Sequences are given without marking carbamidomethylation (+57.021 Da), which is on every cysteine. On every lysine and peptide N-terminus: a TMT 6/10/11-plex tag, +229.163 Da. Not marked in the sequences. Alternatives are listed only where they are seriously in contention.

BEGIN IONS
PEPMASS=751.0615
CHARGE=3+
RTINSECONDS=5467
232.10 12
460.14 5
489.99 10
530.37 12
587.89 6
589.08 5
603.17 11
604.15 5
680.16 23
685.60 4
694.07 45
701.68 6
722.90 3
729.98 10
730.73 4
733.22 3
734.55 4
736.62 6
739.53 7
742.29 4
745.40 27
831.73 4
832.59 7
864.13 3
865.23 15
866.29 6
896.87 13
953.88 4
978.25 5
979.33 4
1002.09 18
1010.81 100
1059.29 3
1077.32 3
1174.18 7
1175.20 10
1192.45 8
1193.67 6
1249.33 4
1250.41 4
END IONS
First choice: FILFNNVDGHLYELDGR (confident, 99%)
PTMs: only the fixed ones
Chemical formula: C101[13C]4H156N25[15N]O29
Calculated monoisotopic mass: 2250.1636 Da
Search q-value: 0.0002
Protein match: Ubiquitin carboxyl-terminal hydrolase isozyme L1 (Uchl1, Q9R0P9)
Position in protein: 162-178
Taxon: Mus musculus
Observed mass: 2250.163 Da
Termini: one end was not made by the enzyme
Fragment ions: 1010.81: b15^2, 694.07: y12^2 or b10^2, 1002.09: y8 or b15-17^2, 865.23: y7, 896.87: b13^2, 530.37: y9^2, 232.10: y2, 603.17: b3, 489.99: b2, 1192.45: b8, 866.29: y7 iso1, 460.14: y4, 604.15: b3 iso1, 978.25: b6, 831.73: b12^2, 1249.33: b9, 1059.29: y9, 864.13: b5, 1077.32: b7

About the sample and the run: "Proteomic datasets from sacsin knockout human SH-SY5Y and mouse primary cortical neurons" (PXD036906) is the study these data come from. The sample analysed here came from Mus musculus. Proteins were digested with trypsin. The fragments were produced by CID. Fragment tolerance: 0.5 m/z.